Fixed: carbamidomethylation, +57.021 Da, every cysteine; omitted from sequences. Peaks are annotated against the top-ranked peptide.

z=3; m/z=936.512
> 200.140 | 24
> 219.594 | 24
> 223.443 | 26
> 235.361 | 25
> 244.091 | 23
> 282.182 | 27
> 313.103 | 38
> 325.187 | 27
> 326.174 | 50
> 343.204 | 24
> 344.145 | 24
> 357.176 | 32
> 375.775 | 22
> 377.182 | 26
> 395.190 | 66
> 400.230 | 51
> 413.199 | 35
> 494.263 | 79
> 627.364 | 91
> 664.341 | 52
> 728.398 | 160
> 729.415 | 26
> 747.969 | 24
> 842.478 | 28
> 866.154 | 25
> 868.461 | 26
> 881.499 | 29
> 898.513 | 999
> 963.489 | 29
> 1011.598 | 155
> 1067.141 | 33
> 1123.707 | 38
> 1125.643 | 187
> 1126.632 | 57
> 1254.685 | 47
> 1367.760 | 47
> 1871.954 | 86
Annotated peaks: 343.204 y3 +PAR, 400.230 y4 +G, 627.364 y6 +NL, 728.398 y7 +T, 898.513 y9 +GL, 1011.598 y10 +I, 1125.643 y11 +N, 1254.685 y12 +E, 1367.760 y13 +L, 326.174 b3 +[-17.0265]-QLT, 413.199 b4 +S, 868.461 b8, 664.341 b12^2, 881.499 y9-NH3, 395.190 b4-H2O, 494.263 b5-H2O, 244.091 internal EN, 344.145 internal DDI, 357.176 internal LEN
Proposed sequence: [-17.0265]-QLTSVKDLTKDDILENIGLTNLGPAR
Confidence: 0.99
Elemental formula: C122H207N33O42
Calculated monoisotopic mass: 2806.5076 Da
Intensity explained: 79%
Cleavages seen: 13 of 25
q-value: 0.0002
Protein match: SUF system FeS cluster assembly protein (nifU, A0A060HJP3)
Location: 80-105
Protein's organism: Nitrososphaera viennensis
Order not fixed by the main ion series: Q1-T3, V5-L8, T9-D12, G18-L19, N21-L22, P24-R26

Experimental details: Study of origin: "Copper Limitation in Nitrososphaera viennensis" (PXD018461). Source organism: Nitrososphaera viennensis EN76. Protease for the digest: trypsin. The measurements were made on Q Exactive Plus. Peaks come from MaxQuant's processed lists, in which most multiply charged fragments are given as 1+.